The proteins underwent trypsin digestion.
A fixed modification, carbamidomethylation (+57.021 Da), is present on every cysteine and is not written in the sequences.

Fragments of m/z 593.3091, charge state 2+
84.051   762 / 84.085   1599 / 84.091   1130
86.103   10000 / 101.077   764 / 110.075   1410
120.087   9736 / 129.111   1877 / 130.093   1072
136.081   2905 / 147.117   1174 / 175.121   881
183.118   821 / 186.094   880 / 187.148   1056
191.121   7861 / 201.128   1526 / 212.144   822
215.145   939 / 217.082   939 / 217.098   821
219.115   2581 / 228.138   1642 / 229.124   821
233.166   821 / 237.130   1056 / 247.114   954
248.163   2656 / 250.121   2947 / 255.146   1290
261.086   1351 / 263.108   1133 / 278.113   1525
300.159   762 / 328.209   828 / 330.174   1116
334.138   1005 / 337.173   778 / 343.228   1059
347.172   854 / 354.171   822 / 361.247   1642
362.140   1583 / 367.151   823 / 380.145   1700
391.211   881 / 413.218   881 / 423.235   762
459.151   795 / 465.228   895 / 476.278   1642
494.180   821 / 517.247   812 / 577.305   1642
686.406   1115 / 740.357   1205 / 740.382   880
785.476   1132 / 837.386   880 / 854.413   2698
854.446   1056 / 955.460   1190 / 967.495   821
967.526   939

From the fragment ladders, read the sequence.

The neutral mass is 1184.604 Da for the 2+ precursor at m/z 593.3091.

Series: y; read from: C-terminus; start: water plus a proton (19.018):
y1 147.117: +128.099 = K
y2 248.163: +101.046 = T
y3 361.247: +113.084 = L/I
y4 476.278: +115.031 = D
y6 740.382: +264.104 = maybe T + Y; order not shown
y7 854.413: +114.031 = N
y8 967.495: +113.082 = L/I
What is left from the last y ion to MH+: 218.12 = maybe A + F; order not shown

So far the sequence reads <218.12>LN<264.104>DLTK, with masses in place of the unread parts. I and L are not distinguished.

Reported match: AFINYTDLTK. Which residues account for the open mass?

218.12 = AF (calculated 218.106)
264.104 = YT (calculated 264.111)
The peptide's calculated mass is 1184.608 Da.

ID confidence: 99%
Annotated peaks: 191.121 = a2, 854.413 = y7, 248.163 = y2, 219.115 = b2, 380.145 = int YTD, 361.247 = y3, 476.278 = y4, 577.305 = y5, 362.140 = int YTD-H2O, 147.117 = y1, 343.228 = y3-H2O, 740.382 = y6, 837.386 = y7-NH3, 967.495 = y8